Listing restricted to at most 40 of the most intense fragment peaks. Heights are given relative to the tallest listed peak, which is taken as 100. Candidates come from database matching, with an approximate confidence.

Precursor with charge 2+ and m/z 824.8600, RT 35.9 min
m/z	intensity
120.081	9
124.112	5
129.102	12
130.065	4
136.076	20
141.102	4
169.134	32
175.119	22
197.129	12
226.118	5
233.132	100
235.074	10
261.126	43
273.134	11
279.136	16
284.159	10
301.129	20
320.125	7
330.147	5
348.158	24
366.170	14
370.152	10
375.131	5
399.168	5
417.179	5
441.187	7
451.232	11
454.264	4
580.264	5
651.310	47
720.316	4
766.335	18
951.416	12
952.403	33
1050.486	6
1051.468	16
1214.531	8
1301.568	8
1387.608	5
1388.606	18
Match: M(+15.99)ISSYVGEN(+0.98)AEFER - confident, 99%
Share of listed intensity explained: 67%
Bonds covered: 9 of 13
Protein match: Succinyl-CoA:3-ketoacid coenzyme A transferase 1, mitochondrial (Oxct1, Q9D0K2)
Organism: Mus musculus
Neutral mass: 1647.705 Da
Order not fixed by the main ion series: M1-I2, G7-E8, A10-E11, F12-E13
Fragment assignments:
120.081  imm. F
136.076  imm. Y
175.119  y_1
197.129  b_2-CH4SO
233.132  a_2
261.126  b_2
284.159  b_3-CH4SO
330.147  b_3-H2O
348.158  b_3
417.179  b_4-H2O
451.232  y_3
651.310  y_5
766.335  y_6
952.403  y_8
1051.468  y_9
1214.531  y_10
1301.568  y_11
1388.606  y_12

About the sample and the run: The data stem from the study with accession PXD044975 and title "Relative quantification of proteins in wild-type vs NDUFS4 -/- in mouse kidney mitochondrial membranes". The sample analysed here came from Mus musculus. Conditions of this sample: material: kidney mitochondrial membranes; genotype: wild type; health: healthy; time: age 4-5 weeks. The protease used was trypsin. The instrument was Q Exactive HF, and the fragmentation method was HCD.